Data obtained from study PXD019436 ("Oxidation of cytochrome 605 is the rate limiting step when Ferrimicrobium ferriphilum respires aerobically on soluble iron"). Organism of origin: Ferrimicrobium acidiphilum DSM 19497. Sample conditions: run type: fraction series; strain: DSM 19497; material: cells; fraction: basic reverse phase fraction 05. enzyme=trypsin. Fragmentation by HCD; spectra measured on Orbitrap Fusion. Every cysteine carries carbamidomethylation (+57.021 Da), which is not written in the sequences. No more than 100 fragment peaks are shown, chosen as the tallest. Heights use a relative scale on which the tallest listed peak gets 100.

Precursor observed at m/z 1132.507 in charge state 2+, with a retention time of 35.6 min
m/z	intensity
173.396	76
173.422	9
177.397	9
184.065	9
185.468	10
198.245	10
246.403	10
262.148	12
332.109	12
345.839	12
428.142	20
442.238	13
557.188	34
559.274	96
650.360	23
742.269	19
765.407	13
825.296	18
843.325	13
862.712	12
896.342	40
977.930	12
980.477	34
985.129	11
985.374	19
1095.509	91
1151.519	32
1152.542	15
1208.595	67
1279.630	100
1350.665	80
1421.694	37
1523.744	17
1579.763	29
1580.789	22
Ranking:
1) [Gln->pyro-Glu]-QNSDEQGTAAAIDNTDFQLSR 99%
Theoretical neutral mass: 2262.9989 Da
Explained intensity: 66%
Cleavages seen: 12 of 20
Source protein: DUF8094 domain-containing protein (FEAC_28360, A0A0D8FQL1)
Protein's organism: Ferrimicrobium acidiphilum
Observed mass: 2262.999 Da
Stretches of unproven order: Q1-D4, N14-D16, F17-L19, S20-R21
Peak labels: 1279.630 y11; 1095.509 y9; 1350.665 y12; 1208.595 y10; 896.342 b9-H2O; 1421.694 y13; 980.477 y8; 557.188 b5; 1151.519 b12-H2O; 1579.763 y15; 650.360 y5; 428.142 b4; 985.374 b10; 742.269 b7; 825.296 b8-H2O; 843.325 b8; 262.148 y2; 332.109 int. SDE